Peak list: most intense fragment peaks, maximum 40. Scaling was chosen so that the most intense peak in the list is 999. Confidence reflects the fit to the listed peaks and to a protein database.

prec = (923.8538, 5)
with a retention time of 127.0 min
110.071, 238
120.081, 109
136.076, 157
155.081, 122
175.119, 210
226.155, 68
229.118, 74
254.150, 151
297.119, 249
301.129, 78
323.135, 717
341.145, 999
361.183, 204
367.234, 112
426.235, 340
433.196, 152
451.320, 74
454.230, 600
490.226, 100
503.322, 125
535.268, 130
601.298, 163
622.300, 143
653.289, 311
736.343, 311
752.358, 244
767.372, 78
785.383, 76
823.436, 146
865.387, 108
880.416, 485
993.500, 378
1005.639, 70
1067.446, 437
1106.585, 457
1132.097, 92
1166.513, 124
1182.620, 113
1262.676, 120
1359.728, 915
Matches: {"[+304.2071]-DDSNESDVVESLDEIYHTGTFAQIHEMQDLGDK[+304.2071]LR": 0.90}
Calculated monoisotopic mass: 4614.2317 Da
Precursor error: +0.2 ppm
Backbone bonds with an ion: 11 of 34
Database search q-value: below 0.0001
Protein: Lon protease homolog, mitochondrial (LONP1, P36776)
Precursor neutral mass: 4614.233 Da
Order taken from the database: D1-D2, S6-D7, V9-H17, G19-I24, H25-D29, L30-L34
Identified fragments:
Imm-H: 110.071
Imm-F: 120.081
Imm-Y: 136.076
y1: 175.119
y6(2+): 503.322
b2: 535.268
b3: 622.300
b4: 736.343
y11(2+): 823.436
b5: 865.387
y6: 1005.639
b7: 1067.446
y17(2+): 1132.097
b8: 1166.513
y18(2+): 1182.620

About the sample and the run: The sample was taken from Homo sapiens. The protease here was trypsin. MS2 spectra: HCD, acquired on Orbitrap Exploris 480.